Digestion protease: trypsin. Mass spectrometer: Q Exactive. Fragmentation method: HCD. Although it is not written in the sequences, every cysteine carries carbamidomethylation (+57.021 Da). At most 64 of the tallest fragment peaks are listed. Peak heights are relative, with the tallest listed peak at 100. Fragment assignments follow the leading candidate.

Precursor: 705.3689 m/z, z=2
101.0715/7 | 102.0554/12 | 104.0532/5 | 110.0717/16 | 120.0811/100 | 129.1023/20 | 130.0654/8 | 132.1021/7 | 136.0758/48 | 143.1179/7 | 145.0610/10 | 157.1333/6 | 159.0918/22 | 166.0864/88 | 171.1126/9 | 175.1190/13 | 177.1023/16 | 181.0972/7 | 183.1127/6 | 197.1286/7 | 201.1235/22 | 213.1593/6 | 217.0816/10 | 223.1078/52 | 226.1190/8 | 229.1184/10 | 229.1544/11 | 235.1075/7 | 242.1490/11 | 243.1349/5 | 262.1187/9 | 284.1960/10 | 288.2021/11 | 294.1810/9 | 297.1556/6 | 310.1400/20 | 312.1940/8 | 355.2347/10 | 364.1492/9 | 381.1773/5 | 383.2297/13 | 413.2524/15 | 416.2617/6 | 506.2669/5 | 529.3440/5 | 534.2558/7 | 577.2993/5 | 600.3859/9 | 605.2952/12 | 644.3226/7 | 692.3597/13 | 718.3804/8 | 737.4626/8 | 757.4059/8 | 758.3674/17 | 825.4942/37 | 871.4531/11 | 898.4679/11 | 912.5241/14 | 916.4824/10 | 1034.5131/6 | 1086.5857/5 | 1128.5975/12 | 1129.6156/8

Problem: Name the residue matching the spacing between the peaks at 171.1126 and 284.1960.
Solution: That is a gap of 113.0834, so it matches leucine or isoleucine (L/I) (residue mass 113.0841).

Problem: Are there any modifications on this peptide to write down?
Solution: No reportable modification.

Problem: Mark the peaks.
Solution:
102.0554 immonium E
120.0811 immonium F
136.0758 immonium Y
143.1179 a2
145.0610 int SG
166.0864 y1
171.1126 b2
223.1078 y2
235.1075 int AY
242.1490 int GIA
284.1960 b3
294.1810 int PTL-H2O
310.1400 y3
312.1940 int PTL
355.2347 b4
364.1492 int AYE
381.1773 y4
383.2297 int APTL
577.2993 y6-H2O
692.3597 y7
718.3804 b7
898.4679 b9-H2O
916.4824 b9

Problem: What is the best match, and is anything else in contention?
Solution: IGIAYEAPTLASGF
How sure: high, 99%

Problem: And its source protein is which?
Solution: Proteasome subunit beta (NEMVEDRAFT_v1g167347, A7S7D6), residues 171 to 184.

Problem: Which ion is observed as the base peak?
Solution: m/z 120.0811, ion immonium F, the immonium ion of phenylalanine.